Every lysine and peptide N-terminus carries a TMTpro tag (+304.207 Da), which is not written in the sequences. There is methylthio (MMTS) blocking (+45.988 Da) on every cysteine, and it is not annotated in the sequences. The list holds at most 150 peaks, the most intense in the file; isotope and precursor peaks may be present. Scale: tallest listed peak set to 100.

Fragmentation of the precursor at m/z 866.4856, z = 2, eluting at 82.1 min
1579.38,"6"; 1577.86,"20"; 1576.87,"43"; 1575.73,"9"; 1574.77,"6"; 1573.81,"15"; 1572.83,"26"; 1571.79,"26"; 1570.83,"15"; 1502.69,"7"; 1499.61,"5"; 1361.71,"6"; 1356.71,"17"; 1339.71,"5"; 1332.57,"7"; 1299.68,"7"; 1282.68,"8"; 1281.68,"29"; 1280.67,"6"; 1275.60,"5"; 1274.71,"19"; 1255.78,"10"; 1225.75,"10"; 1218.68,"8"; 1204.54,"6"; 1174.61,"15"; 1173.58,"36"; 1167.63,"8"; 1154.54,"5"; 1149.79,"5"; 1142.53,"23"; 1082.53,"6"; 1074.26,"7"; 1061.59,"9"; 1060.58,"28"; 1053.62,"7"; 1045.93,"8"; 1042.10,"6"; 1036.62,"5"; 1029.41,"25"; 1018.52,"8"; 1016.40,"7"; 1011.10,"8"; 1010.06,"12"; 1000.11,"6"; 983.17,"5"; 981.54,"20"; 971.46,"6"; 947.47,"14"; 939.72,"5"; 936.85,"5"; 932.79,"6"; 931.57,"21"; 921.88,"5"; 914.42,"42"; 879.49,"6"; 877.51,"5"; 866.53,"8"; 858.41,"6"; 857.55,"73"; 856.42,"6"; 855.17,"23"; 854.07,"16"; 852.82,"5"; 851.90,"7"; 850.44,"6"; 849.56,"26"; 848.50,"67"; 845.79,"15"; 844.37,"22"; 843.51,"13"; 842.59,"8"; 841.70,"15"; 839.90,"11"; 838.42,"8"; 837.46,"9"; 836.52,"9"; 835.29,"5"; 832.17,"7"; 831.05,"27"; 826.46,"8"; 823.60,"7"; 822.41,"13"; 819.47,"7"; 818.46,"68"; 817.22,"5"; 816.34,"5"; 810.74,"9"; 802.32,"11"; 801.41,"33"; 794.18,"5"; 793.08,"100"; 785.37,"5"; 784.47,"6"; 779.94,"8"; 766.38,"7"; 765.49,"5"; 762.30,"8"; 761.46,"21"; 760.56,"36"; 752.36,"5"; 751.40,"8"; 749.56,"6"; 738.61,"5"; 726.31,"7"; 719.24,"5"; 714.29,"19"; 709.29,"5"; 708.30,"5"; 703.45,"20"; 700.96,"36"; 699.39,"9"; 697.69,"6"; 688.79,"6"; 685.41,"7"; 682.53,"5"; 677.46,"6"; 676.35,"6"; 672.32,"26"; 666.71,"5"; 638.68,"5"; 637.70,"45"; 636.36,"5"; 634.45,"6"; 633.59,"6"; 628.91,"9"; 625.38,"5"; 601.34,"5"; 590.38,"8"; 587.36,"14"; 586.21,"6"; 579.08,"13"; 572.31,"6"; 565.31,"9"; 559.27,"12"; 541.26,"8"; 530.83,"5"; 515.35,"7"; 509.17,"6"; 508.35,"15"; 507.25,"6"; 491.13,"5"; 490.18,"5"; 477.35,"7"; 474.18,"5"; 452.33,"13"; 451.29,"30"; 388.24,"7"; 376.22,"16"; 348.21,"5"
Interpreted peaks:
m/z 348.21: a1
m/z 376.22: b1
m/z 451.29: y1
m/z 477.35: b2
m/z 565.31: y2
m/z 572.31: b3-H2O
m/z 590.38: b3
m/z 685.41: b4-H2O
m/z 703.45: b4
m/z 714.29: y3
m/z 801.41: y4
m/z 802.32: y4 isotope
m/z 818.46: b5
m/z 819.47: b5 isotope
m/z 857.55: p-H2O²⁺
m/z 914.42: y5
m/z 931.57: b6
m/z 1018.52: b7
m/z 1029.41: y6
m/z 1142.53: y7
m/z 1167.63: b8
m/z 1255.78: y8
m/z 1281.68: b9
m/z 1282.68: b9 isotope
m/z 1339.71: y9-NH3
m/z 1356.71: y9
ID: ATILDLSCNK
Reliability: 99%
Precursor mass error: +0.6 ppm; Taxon: Homo sapiens; Neutral mass: 1730.957 Da; Stretches of unproven order: none

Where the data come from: In terms of species, the sample is from Homo sapiens. Conditions of this sample: strain: neuroblastoma cell line expressing inducible ALK-BirA*; material: cells; extract: streptavidin pull-down of biotinylated proteins. Peptides were produced with trypsin as the protease. Acquired on Orbitrap Fusion Lumos with CID. Fragments were measured at unit resolution, so match them within 0.5 m/z.